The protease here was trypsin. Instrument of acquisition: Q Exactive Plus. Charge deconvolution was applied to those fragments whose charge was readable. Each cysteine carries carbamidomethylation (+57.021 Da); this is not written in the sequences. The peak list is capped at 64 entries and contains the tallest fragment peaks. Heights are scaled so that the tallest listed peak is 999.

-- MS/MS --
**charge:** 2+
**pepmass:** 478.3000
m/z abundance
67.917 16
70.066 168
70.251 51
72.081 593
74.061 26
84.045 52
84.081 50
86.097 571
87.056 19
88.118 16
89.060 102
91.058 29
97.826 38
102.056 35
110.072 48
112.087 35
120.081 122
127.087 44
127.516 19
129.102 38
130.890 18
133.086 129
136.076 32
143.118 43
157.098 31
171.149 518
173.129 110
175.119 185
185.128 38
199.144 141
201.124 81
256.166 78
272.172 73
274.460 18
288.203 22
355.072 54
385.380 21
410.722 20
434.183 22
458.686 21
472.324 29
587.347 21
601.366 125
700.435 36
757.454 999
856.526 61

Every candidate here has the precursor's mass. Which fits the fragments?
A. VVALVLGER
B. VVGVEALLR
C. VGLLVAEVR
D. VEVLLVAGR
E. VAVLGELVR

Option B: VVGVEALLR.

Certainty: 99%
Matched peaks:
72.08 Imm-V
84.05 Imm-E-H2O
86.10 Imm-L/I
102.06 Imm-E
112.09 Imm-R-NH3
129.10 internal VG-CO
157.10 internal VG
171.15 a2
175.12 y1
185.13 internal AL
199.14 b2
256.17 b3
288.20 y2
472.32 y4
601.37 y5
700.44 y6
757.45 y7
856.53 y8